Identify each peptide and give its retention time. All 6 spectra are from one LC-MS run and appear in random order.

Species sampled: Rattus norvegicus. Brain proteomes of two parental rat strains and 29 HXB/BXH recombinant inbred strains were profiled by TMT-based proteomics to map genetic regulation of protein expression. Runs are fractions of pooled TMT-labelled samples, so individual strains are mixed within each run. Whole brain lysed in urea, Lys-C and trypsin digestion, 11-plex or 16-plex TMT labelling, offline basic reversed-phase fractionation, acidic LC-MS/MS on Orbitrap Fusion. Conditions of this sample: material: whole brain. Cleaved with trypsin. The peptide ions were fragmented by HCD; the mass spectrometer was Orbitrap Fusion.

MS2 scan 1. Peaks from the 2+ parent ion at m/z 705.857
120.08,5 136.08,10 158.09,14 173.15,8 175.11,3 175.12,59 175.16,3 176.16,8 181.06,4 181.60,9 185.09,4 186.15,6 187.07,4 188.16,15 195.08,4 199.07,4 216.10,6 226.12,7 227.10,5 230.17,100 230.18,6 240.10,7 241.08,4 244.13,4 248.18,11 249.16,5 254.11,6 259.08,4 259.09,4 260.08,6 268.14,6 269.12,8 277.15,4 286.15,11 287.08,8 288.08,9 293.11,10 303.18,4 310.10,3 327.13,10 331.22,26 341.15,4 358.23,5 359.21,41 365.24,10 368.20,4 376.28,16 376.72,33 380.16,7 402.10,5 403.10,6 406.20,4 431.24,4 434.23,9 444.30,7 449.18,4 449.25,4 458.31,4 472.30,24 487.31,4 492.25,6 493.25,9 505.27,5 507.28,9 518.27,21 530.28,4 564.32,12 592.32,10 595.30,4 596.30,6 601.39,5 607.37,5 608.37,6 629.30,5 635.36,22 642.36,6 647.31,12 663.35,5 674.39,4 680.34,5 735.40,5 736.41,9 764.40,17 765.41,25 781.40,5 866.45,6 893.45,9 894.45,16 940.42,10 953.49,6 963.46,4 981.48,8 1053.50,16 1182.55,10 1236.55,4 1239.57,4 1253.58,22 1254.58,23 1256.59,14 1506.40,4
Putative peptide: [+229.1629]-ELYEESQQR
Chance of being right: 0.99
Peak annotations: intact tag (230.17), y1 (175.12), b1 (359.21), a1 (331.22), b2 (472.30), b3 (635.36), y4 (518.27), b4 (764.40), y1-NH3 (158.09), y5 (647.31), y2-NH3 (286.15), imm(Y) (136.08), a4 (736.41), b5 (893.45), a2 (444.30), a3 (607.37), y5-H2O (629.30), y2 (303.18), internal LYE (406.20), y3 (431.24)
Elution time: 18.3 minutes

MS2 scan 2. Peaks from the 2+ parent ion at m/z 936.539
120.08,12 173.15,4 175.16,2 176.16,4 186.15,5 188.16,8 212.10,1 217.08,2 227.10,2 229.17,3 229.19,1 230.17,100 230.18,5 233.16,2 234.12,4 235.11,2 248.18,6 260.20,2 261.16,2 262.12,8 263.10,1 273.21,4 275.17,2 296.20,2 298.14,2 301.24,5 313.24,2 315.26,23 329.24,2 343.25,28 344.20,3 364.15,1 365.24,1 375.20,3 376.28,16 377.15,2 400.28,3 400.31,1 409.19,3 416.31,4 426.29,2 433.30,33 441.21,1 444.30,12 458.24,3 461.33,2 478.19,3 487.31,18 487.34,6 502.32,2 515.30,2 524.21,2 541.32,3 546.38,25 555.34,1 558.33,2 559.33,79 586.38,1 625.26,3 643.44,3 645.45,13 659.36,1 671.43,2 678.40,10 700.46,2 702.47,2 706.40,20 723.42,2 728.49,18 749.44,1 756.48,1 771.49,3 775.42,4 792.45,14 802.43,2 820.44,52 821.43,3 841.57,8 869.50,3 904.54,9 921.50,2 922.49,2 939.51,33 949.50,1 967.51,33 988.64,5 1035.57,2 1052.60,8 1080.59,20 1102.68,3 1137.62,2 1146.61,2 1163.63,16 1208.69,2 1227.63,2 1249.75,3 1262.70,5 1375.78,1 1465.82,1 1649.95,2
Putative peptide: [+229.1629]-LTDFNFLM[+15.9949]VLGK[+229.1629]
Chance of being right: 0.99
Peak annotations: intact tag (230.17), b3 (559.33), b5 (820.44), y2 (433.30), a6 (939.51), b6 (967.51), b1 (343.25), y3 (546.38), a1 (315.26), b4 (706.40), b7 (1080.59), y5-CH4SO (728.49), b8-CH4SO (1163.63), y1 (376.28), a5 (792.45), y4 (645.45), imm(F) (120.08), b2 (444.30), a4 (678.40), prec-CH4SO++ (904.54), y6-CH4SO (841.57), a7 (1052.60), internal FN (262.12), y7-CH4SO (988.64), b9-CH4SO (1262.70), internal FN-CO (234.12), a2 (416.31), internal TDFN (478.19), y8-CH4SO (1102.68), y9-CH4SO (1249.75), internal NFL (375.20), b3-H2O (541.32), internal FNF (409.19), internal DFN (377.15), internal FL-CO (233.16), b2-H2O (426.29), b8 (1227.63), b5-H2O (802.43), internal DF-CO (235.11), internal TD (217.08), internal FL (261.16), internal DFNF (524.21), y11-CH4SO (1465.82), internal DF (263.10), internal TDF (364.15), b10-CH4SO (1375.78), b6-H2O (949.50)
Elution time: 63.9 minutes

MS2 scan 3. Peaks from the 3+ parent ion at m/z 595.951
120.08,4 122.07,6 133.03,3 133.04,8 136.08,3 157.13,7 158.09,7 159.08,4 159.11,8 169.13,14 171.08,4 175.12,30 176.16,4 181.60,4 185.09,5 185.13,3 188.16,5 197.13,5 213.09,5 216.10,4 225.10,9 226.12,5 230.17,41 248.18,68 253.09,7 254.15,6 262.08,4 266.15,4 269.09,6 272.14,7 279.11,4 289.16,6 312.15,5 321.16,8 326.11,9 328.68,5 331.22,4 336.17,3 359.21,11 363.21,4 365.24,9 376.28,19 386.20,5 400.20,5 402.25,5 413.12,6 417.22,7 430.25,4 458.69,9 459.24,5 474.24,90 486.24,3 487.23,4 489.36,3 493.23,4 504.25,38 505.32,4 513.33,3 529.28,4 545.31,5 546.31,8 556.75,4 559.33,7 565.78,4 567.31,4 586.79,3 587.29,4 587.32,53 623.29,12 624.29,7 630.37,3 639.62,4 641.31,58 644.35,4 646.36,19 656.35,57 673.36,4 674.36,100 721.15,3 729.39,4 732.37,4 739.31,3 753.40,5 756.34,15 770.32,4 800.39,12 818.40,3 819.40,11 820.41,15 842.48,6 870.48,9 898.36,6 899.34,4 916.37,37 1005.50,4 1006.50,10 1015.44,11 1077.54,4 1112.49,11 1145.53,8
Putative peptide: [+229.1629]-EDLSPVC[+57.0215]DHSQNR
Chance of being right: 0.99
Peak annotations: b4 (674.36), b2 (474.24), y5 (641.31), b4-H2O (656.35), b3 (587.32), intact tag (230.17), y4 (504.25), y7 (916.37), y1 (175.12), a4 (646.36), y6 (756.34), internal PV-CO (169.13), y8 (1015.44), y9 (1112.49), b1 (359.21), y7++ (458.69), internal HS (225.10), b6 (870.48), imm(C(cam)) (133.04), b8 (1145.53), y5++ (321.16), y2-NH3 (272.14), y5-NH3 (624.29), a3 (559.33), y3 (417.22), y1-NH3 (158.09), internal DH (253.09), a6 (842.48), y7-H2O (898.36), internal C[+57.0215]DH (413.12), y2 (289.16), internal SP (185.09), internal PV (197.13), y5-H2O++ (312.15), b5-H2O (753.40), a1 (331.22), y9++ (556.75), y4-NH3 (487.23), y7-NH3 (899.34), internal SQ (216.10), y4-H2O (486.24), y6-NH3 (739.31)
Elution time: 16.7 minutes

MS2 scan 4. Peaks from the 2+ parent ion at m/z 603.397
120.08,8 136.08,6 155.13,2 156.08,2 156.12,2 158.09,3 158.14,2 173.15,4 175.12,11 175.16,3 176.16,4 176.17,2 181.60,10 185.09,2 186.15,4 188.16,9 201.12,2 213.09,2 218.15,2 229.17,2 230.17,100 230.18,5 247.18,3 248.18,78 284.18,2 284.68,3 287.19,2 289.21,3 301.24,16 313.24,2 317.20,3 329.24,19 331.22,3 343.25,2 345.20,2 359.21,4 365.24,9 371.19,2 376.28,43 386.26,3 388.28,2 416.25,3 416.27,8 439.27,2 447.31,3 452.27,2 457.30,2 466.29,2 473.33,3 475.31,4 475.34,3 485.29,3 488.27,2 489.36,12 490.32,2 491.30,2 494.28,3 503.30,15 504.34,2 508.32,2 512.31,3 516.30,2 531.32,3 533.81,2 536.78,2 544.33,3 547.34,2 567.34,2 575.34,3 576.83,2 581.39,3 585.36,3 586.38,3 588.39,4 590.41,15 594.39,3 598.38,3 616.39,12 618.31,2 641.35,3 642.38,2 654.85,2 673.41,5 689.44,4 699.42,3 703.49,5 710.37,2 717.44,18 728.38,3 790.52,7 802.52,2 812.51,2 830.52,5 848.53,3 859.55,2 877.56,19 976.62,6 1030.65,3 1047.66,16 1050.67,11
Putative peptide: [+229.1629]-VSSLTLK[+229.1629]
Chance of being right: 0.99
Peak annotations: intact tag (230.17), y1 (376.28), b1 (329.24), y6 (877.56), b5 (717.44), a1 (301.24), y3 (590.41), b3 (503.30), b4 (616.39), y2 (489.36), b2 (416.27), y5 (790.52), y4 (703.49), b6 (830.52), a3 (475.31), a4 (588.39), a5 (689.44), b4-H2O (598.38), b3-H2O (485.29), prec-H2O++ (594.39), b5-H2O (699.42), b6-H2O (812.51), a2 (388.28), a6 (802.52), y6-H2O (859.55)
Elution time: 32.3 minutes

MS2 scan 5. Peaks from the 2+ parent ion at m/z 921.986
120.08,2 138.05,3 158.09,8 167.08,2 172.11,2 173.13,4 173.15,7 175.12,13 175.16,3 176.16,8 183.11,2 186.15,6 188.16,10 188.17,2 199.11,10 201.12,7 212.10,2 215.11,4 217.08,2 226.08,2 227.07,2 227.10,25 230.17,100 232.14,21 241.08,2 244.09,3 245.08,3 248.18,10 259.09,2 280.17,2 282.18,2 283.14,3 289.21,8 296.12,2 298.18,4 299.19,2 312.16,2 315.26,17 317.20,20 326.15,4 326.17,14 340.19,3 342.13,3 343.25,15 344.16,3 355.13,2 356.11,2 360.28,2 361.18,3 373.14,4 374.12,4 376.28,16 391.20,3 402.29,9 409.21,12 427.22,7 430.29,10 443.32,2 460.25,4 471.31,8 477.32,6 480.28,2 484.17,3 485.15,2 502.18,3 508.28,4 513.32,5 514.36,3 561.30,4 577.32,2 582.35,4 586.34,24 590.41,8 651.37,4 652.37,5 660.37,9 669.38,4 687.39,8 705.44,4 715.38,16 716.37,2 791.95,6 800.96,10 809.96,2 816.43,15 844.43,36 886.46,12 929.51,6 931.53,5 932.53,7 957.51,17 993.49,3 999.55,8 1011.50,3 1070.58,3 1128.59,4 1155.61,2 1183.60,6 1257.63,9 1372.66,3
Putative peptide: [+229.1629]-LQDEELPEVTVEGR
Chance of being right: 0.99
Peak annotations: intact tag (230.17), b5 (844.43), b3 (586.34), y2 (232.14), a1 (315.26), b6 (957.51), b4 (715.38), b1 (343.25), a5 (816.43), internal PEV (326.17), y1 (175.12), y8 (886.46), y6 (660.37), y11 (1257.63), y1-NH3 (158.09), b2 (471.31), a4 (687.39), y9 (999.55), internal PEVT (427.22), a6 (929.51), b8 (1183.60), y2-NH3 (215.11), y4 (460.25), internal QDE (373.14), internal DEE (374.12), y10 (1128.59), y5 (561.30), y3 (361.18), y12 (1372.66), internal ELP (340.19), internal QDEE (502.18), y3-NH3 (344.16), a2 (443.32), internal DEE-H2O (356.11), a8 (1155.61), internal QDE-H2O (355.13)
Elution time: 38.7 minutes

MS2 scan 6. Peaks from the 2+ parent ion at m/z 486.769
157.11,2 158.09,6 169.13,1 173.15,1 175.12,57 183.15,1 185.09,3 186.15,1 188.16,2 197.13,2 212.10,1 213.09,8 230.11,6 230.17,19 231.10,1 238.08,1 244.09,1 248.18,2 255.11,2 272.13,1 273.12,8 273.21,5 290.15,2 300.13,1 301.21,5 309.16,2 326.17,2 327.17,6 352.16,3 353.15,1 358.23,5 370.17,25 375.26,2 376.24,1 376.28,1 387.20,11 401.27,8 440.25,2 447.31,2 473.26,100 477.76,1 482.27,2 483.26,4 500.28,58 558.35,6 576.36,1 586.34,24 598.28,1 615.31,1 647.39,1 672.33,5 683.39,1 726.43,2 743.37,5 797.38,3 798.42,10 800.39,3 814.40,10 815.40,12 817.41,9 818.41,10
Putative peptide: [+229.1629]-AGDLPDR
Chance of being right: 0.99
Peak annotations: b3 (473.26), y4 (500.28), y1 (175.12), y3-NH3 (370.17), b4 (586.34), intact tag (230.17), y3 (387.20), b6 (798.42), y2-NH3 (273.12), internal PD (213.09), y1-NH3 (158.09), a4 (558.35), b1 (301.21), a1 (273.21), b2 (358.23), y6 (672.33), y4-NH3 (483.26), internal PD-CO (185.09), y2 (290.15), y4-H2O (482.27), internal DLP (326.17), y1-H2O (157.11), b5 (683.39), y5 (615.31), y5-NH3 (598.28), prec-H2O++ (477.76), y2-H2O (272.13)
Elution time: 15.1 minutes